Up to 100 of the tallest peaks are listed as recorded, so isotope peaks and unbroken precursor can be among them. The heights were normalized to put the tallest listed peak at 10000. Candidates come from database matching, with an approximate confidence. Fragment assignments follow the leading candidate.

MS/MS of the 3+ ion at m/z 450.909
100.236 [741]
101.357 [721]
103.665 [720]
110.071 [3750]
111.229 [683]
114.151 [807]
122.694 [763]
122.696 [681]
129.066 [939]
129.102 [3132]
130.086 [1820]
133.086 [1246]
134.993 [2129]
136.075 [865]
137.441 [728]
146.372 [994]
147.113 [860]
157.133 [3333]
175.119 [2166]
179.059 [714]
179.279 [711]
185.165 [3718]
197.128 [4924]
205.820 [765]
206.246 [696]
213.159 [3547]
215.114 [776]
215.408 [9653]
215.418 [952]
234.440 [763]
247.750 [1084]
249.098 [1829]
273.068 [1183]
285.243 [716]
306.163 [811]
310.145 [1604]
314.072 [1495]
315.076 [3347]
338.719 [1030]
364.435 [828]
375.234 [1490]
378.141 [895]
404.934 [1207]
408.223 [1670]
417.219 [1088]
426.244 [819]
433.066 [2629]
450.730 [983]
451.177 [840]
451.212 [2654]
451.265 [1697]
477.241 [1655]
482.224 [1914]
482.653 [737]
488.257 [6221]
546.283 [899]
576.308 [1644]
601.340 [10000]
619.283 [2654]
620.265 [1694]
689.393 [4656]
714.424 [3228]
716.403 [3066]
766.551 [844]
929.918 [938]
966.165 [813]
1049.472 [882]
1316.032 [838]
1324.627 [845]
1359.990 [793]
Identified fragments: 175.119 [y1 +R] | 417.219 [y3 +NQ] | 488.257 [y4 +A] | 601.340 [y5 +L] | 714.424 [y6 +L] | 426.244 [y7^2 +H] | 408.223 [y10^3 +LEE] | 546.283 [y9-18^2] | 482.224 [b4-18] | 619.283 [b5-18] | 620.265 [b5-17] | 310.145 [b5-18^2] | 110.071 [H immonium]
Suggested sequence: QLEEHLLANQR (prob. 0.99)
Mods: none; Formula: C57H95N19O19; Theoretical neutral mass: 1349.7052 Da; Intensity explained: 29%; Bonds covered: 7 of 10; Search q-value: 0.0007; Organism: Synechocystis sp.; Observed mass: 1349.705 Da; Stretches of unproven order: L2-E4, N9-Q10

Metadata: The sample was taken from Synechocystis sp. PCC 6803. The study combined ribosome profiling and deep proteomics to identify nested genes in the cyanobacterium Synechocystis sp. PCC 6803. FLAG-tagged proteins, including nested-gene products and their host-gene products, with sfGFP-FLAG as control, were expressed from a rhamnose-inducible plasmid and subjected to anti-FLAG co-immunoprecipitation in triplicate. High-density culture, rhamnose induction 24 h, bead lysis, DDM solubilisation, anti-FLAG M2 co-IP, FLAG peptide elution; Lys-C/trypsin digestion, StageTip cleanup; EASY-nLC 1200 C18 36 min gradient, Q Exactive HF DDA top7 HCD. Sample conditions: strain: PCC 6803 wild type; material: cells; genotype: wild type carrying rhamnose-inducible FLAG-tagged protein plasmid; medium: CD medium, high-density cultivation; time: 24 h after rhamnose induction; extract: anti-FLAG co-immunoprecipitation eluate. The proteins underwent trypsin digestion. Spectra from Q Exactive HF. Charge deconvolution was applied to those fragments whose charge was readable.